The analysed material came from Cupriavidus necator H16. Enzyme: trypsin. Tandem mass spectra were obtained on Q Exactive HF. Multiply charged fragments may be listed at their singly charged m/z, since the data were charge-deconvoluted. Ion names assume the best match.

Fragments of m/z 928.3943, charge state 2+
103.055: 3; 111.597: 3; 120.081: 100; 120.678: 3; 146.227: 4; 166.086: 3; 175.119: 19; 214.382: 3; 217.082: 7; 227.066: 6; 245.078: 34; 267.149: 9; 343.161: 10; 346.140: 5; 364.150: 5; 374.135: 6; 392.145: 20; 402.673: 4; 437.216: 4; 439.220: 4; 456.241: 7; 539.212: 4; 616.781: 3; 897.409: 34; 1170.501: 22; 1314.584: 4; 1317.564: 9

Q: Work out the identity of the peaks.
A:
175.119	y1 +R
437.216	y3 +FD
897.409	y7
1170.501	y10 +GTD
1317.564	y11 +F
245.078	b2 +(+42.01)-SD
392.145	b3 +F
539.212	b4 +F
227.066	b2-H2O
374.135	b3-H2O
217.082	a2
364.150	a3
120.081	Imm-F

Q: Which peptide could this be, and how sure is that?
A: (+42.01)-SDFFFGTDPFSEFDR
Assignment confidence: very strong, 99%